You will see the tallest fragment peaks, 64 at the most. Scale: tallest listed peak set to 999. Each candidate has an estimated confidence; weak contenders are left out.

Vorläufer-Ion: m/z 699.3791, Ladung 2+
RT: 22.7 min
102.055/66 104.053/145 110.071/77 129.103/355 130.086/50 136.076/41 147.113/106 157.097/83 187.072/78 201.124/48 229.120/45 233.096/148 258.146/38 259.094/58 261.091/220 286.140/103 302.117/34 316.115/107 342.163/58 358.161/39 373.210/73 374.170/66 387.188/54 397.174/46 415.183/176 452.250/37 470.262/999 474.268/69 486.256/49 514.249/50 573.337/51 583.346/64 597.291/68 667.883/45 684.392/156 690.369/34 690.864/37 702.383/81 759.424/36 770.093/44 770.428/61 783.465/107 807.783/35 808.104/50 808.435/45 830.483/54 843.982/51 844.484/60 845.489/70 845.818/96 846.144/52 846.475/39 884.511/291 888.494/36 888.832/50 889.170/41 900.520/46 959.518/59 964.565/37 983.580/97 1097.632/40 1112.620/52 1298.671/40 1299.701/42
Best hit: VGEEVTVTIPPEK (confidence 99%)
Modified residues: none
Theoretical neutral mass: 1396.7450 Da
Error: -0.9 ppm
Matched intensity: 62%
Cleavages seen: 10 of 12
Species: Methanococcus maripaludis
Neutral mass: 1396.744 Da
Residues whose order the peaks leave open: V1-G2, P11-E12
Labelled peaks: {"102.055": "Imm-E", "129.103": "a2", "130.086": "y1-NH3", "147.113": "y1", "157.097": "b2", "187.072": "internal GE", "201.124": "internal VT", "229.120": "internal EV", "258.146": "a3", "259.094": "internal EE", "286.140": "b3", "316.115": "internal GEE", "358.161": "internal EEV", "373.210": "y3", "387.188": "a4", "397.174": "b4-H2O", "415.183": "b4", "452.250": "y4-H2O", "470.262": "y4", "486.256": "a5", "514.249": "b5", "583.346": "y5", "597.291": "b6-H2O", "684.392": "y6", "690.864": "prec-NH3^2", "783.465": "y7", "884.511": "y8", "983.580": "y9", "1112.620": "y10"}

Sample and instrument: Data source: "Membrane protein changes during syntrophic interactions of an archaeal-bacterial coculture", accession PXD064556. The study's record names Nitratidesulfovibrio vulgaris str. Hildenborough and Methanococcus maripaludis S2. The sample: treatment: monoculture; material: whole cells; medium: CCMA medium, anaerobic, 37 °C; time: stationary phase. The protease here was trypsin. These are HCD spectra acquired on Orbitrap Exploris 480.